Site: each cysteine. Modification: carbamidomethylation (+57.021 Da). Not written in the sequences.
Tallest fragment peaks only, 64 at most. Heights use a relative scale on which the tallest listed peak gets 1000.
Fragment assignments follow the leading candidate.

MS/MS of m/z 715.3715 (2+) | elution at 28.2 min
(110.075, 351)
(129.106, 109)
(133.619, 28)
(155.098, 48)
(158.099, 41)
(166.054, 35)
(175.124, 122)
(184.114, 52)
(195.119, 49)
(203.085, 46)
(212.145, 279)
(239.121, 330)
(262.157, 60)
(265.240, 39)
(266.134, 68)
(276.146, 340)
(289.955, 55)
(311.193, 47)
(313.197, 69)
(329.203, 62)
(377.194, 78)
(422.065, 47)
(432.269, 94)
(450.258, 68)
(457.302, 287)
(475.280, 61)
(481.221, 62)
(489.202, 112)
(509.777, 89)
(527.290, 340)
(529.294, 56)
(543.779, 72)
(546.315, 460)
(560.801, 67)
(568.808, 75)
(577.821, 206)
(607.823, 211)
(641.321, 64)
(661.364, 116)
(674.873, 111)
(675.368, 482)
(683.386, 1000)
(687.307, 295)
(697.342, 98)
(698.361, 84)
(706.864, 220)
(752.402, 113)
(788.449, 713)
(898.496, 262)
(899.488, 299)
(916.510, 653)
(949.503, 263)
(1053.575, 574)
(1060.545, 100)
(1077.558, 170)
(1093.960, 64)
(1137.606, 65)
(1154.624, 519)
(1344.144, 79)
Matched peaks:
706.864,p-NH3++
Candidates:
1) M[Oxidation]KTHQLENGLSR [60%]
Neutral mass: 1428.728 Da

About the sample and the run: Biological source: Homo sapiens. The protease used was trypsin. Fragmentation by HCD.